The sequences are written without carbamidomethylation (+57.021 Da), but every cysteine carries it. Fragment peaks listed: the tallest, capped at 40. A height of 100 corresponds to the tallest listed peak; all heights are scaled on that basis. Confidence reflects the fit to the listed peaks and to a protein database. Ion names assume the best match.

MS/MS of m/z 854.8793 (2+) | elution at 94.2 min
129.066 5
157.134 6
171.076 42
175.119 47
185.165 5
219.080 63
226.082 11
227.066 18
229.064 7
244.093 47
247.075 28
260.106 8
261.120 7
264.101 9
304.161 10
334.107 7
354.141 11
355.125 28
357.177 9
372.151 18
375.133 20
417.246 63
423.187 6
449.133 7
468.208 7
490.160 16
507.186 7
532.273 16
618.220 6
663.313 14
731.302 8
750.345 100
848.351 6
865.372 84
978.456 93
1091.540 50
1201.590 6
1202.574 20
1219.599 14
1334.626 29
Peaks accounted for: y1 (175.119); y2 (304.161); y3 (417.246); y4 (532.273); y5 (663.313); y6 (750.345); y7 (865.372); y8 (978.456); y9 (1091.540); y10 (1219.599); y11 (1334.626); b2 (247.075); b3 (375.133); b4 (490.160); b5 (618.220); b6 (731.302); y7-17 (848.351); y10-18 (1201.590); y10-17 (1202.574); b2-18 (229.064); a2 (219.080); internal QD (244.093); internal MQ (260.106); internal DSM (334.107); internal DQL (357.177); internal QDQ (372.151); internal DSMD (449.133)
Potential peptides:
1. DMQDQLLDSMDLER, probability 99%
Modified residues: none
Bond coverage: 12 of 13
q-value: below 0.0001
Protein match: Elongation factor 4 (lepA, P65271)
Residues: 44-57
Species: Staphylococcus aureus
Precursor neutral mass: 1707.744 Da

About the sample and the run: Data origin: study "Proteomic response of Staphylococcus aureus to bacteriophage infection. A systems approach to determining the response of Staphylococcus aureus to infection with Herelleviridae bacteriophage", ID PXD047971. Organism of origin: Staphylococcus aureus. The digesting enzyme was trypsin. Mass spectrometer used: Q Exactive HF.